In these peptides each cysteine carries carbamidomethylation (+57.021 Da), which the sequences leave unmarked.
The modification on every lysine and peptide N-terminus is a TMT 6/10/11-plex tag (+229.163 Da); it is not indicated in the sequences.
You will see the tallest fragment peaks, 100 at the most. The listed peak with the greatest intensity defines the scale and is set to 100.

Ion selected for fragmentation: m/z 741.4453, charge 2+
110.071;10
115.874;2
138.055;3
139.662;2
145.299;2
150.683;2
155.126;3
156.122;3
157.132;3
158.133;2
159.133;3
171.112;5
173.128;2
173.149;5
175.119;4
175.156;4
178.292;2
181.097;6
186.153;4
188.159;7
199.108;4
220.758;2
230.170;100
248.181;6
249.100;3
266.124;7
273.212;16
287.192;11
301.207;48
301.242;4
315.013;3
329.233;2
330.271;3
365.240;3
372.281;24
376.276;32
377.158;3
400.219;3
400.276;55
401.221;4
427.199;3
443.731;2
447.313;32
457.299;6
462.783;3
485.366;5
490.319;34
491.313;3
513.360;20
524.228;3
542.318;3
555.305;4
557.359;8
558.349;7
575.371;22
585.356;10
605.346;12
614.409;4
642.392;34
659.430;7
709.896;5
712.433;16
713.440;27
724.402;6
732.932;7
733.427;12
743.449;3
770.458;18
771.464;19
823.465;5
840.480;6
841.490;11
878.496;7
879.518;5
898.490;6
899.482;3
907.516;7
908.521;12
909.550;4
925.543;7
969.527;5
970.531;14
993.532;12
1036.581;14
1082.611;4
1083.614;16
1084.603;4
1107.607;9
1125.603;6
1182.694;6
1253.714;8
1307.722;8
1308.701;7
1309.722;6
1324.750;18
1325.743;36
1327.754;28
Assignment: AVIEQHQAK
Estimated probability: 99%
Molecular formula: C60[13C]8H114N16[15N]2O18 | Monoisotopic mass: 1480.8768 Da | Error: -0.5 ppm | Share of listed intensity explained: 49% | From protein: Nucleolar pre-ribosomal-associated protein 1 (Urb1, Q571H0) | Protein positions: 1999-2007 | Stretches of unproven order: none
Annotated peaks: {"110.071": "immonium H", "230.170": "cleaved tag", "273.212": "a1", "301.207": "b1", "372.281": "a2", "376.276": "y1", "400.276": "b2", "447.313": "y2", "485.366": "a3", "513.360": "b3", "557.359": "y3-18", "558.349": "y3-17", "575.371": "y3", "614.409": "a4", "642.392": "b4", "712.433": "y4", "732.932": "precursor-17^2", "733.427": "precursor-17^2+i", "770.458": "b5", "823.465": "y5-17", "840.480": "y5", "907.516": "b6", "969.527": "y6", "1082.611": "y7"}

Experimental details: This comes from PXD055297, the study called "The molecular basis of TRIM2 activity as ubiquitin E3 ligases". The study covers Homo sapiens and Mus musculus. Conditions of this sample: method: TMT isobaric labelling, high pH reversed-phase fractionation, nanoLC-MS/MS DDA; fraction: fraction 11. The proteins underwent trypsin digestion. The fragmentation method was HCD.